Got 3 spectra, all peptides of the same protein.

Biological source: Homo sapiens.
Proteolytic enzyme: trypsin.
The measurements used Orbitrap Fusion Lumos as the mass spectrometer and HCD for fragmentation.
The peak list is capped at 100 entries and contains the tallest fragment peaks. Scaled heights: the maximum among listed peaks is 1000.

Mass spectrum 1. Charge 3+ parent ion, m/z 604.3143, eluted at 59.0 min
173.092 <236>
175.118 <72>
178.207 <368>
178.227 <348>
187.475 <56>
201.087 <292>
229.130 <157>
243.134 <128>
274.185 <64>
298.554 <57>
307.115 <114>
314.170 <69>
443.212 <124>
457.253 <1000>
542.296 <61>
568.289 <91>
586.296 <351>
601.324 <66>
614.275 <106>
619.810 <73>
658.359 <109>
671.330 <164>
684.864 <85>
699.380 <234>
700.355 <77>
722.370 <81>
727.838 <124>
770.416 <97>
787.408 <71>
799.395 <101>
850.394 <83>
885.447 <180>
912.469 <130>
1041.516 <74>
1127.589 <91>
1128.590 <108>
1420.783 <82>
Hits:
  AELEIQK[GG]DALEPGQR (prob. 0.99)
Annotated peaks: 457.253 (y4+), 586.296 (y5+), 201.087 (b2+), 173.092 (a2+), 699.380 (y6+), 885.447 (y8+), 229.130 (y4++), 243.134 (internal EL), 443.212 (b4+), 1128.590 (y9+ isotope), 770.416 (y7+), 568.289 (y5-H2O+), 1127.589 (y9+), 684.864 (y11++), 1041.516 (b8+), 619.810 (y10-NH3++), 175.118 (y1+), 314.170 (b3+), 542.296 (internal K[GG]DAL)

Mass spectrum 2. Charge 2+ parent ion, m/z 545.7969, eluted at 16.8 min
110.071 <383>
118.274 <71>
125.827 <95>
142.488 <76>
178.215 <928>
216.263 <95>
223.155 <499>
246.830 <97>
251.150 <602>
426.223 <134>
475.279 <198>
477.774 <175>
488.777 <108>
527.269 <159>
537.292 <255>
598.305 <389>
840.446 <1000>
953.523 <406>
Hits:
  HLK[GG]ATHGGR (prob. 0.99)
Annotated peaks: 840.446 (y7+), 251.150 (b2+), 223.155 (a2+), 953.523 (y8+), 598.305 (y6+), 110.071 (imm(H)), 537.292 (prec-NH3++), 475.279 (b3-H2O+), 527.269 (y5+), 426.223 (y4+)

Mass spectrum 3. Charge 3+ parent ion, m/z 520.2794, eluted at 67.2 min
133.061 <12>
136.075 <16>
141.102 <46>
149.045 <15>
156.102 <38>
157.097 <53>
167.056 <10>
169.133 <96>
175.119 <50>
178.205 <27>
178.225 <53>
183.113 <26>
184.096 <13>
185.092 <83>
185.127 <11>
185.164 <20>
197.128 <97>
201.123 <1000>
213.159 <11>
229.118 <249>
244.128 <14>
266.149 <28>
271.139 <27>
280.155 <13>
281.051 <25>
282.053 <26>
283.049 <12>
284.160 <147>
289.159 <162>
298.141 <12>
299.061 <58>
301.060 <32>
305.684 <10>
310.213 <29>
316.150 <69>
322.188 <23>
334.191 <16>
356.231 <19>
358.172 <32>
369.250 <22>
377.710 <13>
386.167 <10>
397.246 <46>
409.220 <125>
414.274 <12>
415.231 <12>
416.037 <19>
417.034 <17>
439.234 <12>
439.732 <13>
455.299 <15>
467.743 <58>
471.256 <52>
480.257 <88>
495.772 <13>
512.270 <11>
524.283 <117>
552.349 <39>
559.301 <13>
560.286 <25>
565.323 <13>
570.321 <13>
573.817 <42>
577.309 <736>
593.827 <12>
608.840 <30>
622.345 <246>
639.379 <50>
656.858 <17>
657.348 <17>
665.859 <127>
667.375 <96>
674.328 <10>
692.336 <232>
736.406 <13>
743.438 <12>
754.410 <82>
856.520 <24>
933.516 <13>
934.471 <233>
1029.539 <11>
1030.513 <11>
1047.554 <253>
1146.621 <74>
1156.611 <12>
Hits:
  DISPVLK[GG]DPASFR (prob. 0.99)
Annotated peaks: 201.123 (a2+), 577.309 (y5+), 1047.554 (y8+), 229.118 (b2+), 622.345 (y10++), 934.471 (y7+), 692.336 (y6+), 289.159 (y5++), 284.160 (internal SPV), 665.859 (y11++), 409.220 (y3+), 524.283 (y8++), 197.128 (internal PV), 169.133 (internal PV-CO), 667.375 (internal PVLK[GG]D), 480.257 (y4+), 185.092 (internal SP), 1146.621 (y9+), 316.150 (b3+), 467.743 (y7++), 157.097 (internal SP-CO), 471.256 (internal LK[GG]D), 175.119 (y1+), 397.246 (internal ISPV), 573.817 (y9++), 552.349 (internal PVLK[GG]), 358.172 (internal K[GG]D), 310.213 (internal PVL), 266.149 (internal SPV-H2O), 560.286 (y5-NH3+), 322.188 (y2+), 185.164 (internal VL-CO), 356.231 (internal LK[GG]), 657.348 (y11-NH3++), 656.858 (y11-H2O++), 455.299 (internal VLK[GG]), 559.301 (y5-H2O+), 570.321 (internal VLK[GG]D), 280.155 (y5-H2O++), 415.231 (y10+++), 298.141 (b3-H2O+), 1029.539 (y8-H2O+), 213.159 (internal VL), 512.270 (b5+), 674.328 (y6-H2O+)

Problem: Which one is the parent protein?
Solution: Adenine phosphoribosyltransferase (APRT, P07741).

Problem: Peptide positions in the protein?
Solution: DISPVLKDPASFR (28-40), HLKATHGGR (49-57), AELEIQKDALEPGQR (108-122).

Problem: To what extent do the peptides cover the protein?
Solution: 21% of the protein: 37 of 180 residues.